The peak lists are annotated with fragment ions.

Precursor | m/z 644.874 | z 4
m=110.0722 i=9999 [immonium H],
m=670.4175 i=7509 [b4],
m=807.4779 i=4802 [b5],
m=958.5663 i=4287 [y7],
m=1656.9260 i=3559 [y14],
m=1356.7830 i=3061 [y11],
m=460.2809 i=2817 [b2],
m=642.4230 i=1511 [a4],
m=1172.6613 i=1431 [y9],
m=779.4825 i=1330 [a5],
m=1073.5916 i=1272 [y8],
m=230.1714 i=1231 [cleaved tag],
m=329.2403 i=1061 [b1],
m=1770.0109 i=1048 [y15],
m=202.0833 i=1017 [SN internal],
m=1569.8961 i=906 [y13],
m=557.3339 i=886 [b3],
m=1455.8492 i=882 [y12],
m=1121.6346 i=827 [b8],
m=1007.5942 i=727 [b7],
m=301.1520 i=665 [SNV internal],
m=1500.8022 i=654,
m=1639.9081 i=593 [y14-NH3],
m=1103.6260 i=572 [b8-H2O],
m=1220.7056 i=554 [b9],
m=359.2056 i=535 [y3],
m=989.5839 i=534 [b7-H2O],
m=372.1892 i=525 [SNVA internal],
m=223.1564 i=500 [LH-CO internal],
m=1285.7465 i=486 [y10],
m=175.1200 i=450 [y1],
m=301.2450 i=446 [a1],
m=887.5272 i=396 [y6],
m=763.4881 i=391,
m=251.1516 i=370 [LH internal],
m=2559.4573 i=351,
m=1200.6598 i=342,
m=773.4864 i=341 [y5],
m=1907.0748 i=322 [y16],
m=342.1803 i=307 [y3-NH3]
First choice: (tmt)-VMPLHISNVALVDANGK(tmt)PSR (0.99)
Chemical formula: C108[13C]8H196N30[15N]2O31S
Theoretical neutral mass: 2575.4674 Da
Explained intensity: 97%
Source protein: Large ribosomal subunit protein uL24 (rplX, Q0K630)
Protein positions: 60-79
Protein's organism: Cupriavidus necator
Measured neutral mass: 2575.467 Da
Order taken from the database: G16-K17, P18-S19

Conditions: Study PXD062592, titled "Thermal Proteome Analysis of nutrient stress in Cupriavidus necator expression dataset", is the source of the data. Organism of origin: Cupriavidus necator H16. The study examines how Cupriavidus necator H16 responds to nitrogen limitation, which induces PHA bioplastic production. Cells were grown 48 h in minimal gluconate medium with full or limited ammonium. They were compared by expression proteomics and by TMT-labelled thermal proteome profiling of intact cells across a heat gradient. Recorded for this sample: strain: H16; material: cells. Proteolysis: trypsin. The mass spectrometer was Q Exactive. Charge deconvolution was applied to those fragments whose charge was readable.